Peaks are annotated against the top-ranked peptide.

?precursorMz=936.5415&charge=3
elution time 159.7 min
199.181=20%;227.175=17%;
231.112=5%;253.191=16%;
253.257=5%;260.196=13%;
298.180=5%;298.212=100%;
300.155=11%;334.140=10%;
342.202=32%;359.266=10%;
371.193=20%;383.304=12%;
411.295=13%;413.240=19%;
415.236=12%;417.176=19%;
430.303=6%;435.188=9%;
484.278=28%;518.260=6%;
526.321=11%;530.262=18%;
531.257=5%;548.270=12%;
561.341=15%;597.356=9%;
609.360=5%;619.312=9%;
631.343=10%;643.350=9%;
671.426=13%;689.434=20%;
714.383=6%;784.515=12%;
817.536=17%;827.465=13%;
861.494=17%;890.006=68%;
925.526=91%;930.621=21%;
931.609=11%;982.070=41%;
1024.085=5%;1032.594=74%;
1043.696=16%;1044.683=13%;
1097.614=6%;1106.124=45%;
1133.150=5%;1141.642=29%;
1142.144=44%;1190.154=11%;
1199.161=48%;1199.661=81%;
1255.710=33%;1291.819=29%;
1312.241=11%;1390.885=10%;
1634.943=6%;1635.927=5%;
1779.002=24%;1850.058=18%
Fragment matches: IL-CO internal at 199.181; IL internal at 227.175; y2 at 260.196; b3 at 298.212; LDA internal at 300.155; DAF internal at 334.140; LLD internal at 342.202; y3 at 359.266; a4 at 383.304; b4 at 411.295; LLDA internal at 413.240; MAVL internal at 415.236; y4 at 430.303; DAFT internal at 435.188; b5 at 526.321; y5 at 561.341; b6 at 597.356; y6 at 689.434; y7 at 817.536; b8-H2O at 827.465; y15^2 at 861.494; y16^2 at 890.006; y17^2 at 925.526; y8 at 930.621; y18^2 at 982.070; y19-NH3^2 at 1024.085; y19^2 at 1032.594; y9 at 1043.696; y20-NH3^2 at 1097.614; y20^2 at 1106.124; y21-NH3^2 at 1133.150; y21^2 at 1141.642; y21^2+i at 1142.144; y22-H2O^2 at 1190.154; y22^2 at 1199.161; y22^2+i at 1199.661; y23^2 at 1255.710; y11 at 1291.819; y24^2 at 1312.241; y12 at 1390.885; y14 at 1634.943; y16 at 1779.002; y17 at 1850.058
Sequences that fit:
1. AILLDAFTIAGSDEVTFILKKMAVLK (0.99)
Formula: C131H219N29O36S
Calculated monoisotopic mass: 2806.5918 Da
Precursor error: +3.9 ppm
Backbone bonds with an ion: 21 of 25
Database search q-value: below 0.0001
Source protein: Vitellogenin (NEMVEDRAFT_v1g205229, A7S177)
Precursor neutral mass: 2806.603 Da

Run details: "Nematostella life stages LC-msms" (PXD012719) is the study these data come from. Sample organism: Nematostella vectensis. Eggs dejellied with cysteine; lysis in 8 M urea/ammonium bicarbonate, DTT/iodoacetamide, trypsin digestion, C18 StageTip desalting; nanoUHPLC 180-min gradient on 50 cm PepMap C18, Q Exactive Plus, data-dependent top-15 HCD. Cleaved with trypsin. Note that fragmentation was by HCD.